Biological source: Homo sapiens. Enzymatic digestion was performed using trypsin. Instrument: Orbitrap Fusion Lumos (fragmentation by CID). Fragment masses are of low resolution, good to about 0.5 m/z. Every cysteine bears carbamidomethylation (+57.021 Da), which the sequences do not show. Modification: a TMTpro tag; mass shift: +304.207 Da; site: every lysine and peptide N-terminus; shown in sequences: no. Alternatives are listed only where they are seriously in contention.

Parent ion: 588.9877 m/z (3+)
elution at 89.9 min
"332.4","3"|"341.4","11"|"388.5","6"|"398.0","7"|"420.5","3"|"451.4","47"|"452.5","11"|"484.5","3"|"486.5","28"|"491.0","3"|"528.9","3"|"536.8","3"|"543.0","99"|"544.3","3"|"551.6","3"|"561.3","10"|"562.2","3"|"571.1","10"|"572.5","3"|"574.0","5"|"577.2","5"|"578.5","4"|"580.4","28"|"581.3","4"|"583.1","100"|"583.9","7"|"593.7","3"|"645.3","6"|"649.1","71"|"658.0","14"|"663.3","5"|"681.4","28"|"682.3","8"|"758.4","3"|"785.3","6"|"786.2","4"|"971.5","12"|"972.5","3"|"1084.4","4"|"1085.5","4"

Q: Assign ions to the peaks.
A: 451.4 -> y1; 580.4 -> y2; 681.4 -> y3; 341.4 -> y3 2+; 398.0 -> y4 2+; 491.0 -> y5 2+; 785.3 -> b4; 971.5 -> b5; 486.5 -> b5 2+; 1084.4 -> b6; 543.0 -> b6 2+; 649.1 -> b8-H2O 2+; 583.1 -> p-H2O 3+; 452.5 -> y1 isotope; 581.3 -> y2 isotope; 682.3 -> y3 isotope; 786.2 -> b4 isotope; 972.5 -> b5 isotope

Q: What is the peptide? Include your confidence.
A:
* M[Oxidation]ADFWLTEK [0.99]

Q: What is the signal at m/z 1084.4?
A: At m/z 1084.4 the ion is b6, which denotes the first 6 residues (MADFWL), charge 1+.

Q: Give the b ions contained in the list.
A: b4, b5 and b6.

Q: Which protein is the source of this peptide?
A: Large ribosomal subunit protein bL17m (MRPL17, Q9NRX2), residues 75 to 83.